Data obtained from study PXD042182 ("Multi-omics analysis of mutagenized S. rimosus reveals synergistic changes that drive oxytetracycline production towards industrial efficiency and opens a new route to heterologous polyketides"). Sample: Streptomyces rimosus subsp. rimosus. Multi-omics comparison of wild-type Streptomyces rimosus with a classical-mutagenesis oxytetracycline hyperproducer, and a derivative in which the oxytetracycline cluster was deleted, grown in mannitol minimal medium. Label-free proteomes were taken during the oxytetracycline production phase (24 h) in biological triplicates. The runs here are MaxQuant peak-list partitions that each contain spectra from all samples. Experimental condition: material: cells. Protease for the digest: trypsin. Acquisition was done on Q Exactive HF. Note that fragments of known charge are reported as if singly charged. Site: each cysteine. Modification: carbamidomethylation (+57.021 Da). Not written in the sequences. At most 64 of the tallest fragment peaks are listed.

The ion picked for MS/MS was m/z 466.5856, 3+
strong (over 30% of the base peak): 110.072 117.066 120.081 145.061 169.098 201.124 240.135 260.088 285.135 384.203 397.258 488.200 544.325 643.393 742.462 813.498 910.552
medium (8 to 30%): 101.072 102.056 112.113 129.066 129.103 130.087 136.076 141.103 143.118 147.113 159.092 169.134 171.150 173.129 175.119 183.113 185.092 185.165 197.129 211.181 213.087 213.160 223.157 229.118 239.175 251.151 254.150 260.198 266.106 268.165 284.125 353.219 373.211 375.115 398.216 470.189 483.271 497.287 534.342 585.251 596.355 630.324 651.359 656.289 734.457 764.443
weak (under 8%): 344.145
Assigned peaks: 147.113 = y1, 260.198 = y2, 397.258 = y3, 544.325 = y4, 643.393 = y5, 742.462 = y6, 813.498 = y7, 910.552 = y8, 145.061 = b2, 260.088 = b3, 488.200 = b5, 585.251 = b6, 656.289 = b7, 129.103 = y1-H2O, 130.087 = y1-NH3, 470.189 = b5-H2O, 117.066 = a2, 141.103 = internal-PA-CO, 169.098 = internal-PA, 185.092 = internal-DP-CO, 201.124 = internal-DI-CO, 213.087 = internal-DP, 223.157 = internal-HL-CO, 229.118 = internal-DI, 251.151 = internal-HL, 268.165 = internal-PAV, 284.125 = internal-DPA, 285.135 = internal-FH, 344.145 = internal-DID, 384.203 = internal-VFH, 483.271 = internal-VVFH, 497.287 = internal-VFHL, 651.359 = internal-PAVVFH, 110.072 = immonium H, 120.081 = immonium F
Candidates:
#1 SGDIDPAVVFHLK - 0.99
Modified residues: none
Formula: C64H100N16O19
Theoretical neutral mass: 1396.7351 Da
Matched intensity: 76%
Backbone bonds with an ion: 10 of 12
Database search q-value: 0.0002
Protein match: Acetate kinase (ackA, A0ABY3Z043)
Protein positions: 247-259
Precursor neutral mass: 1396.735 Da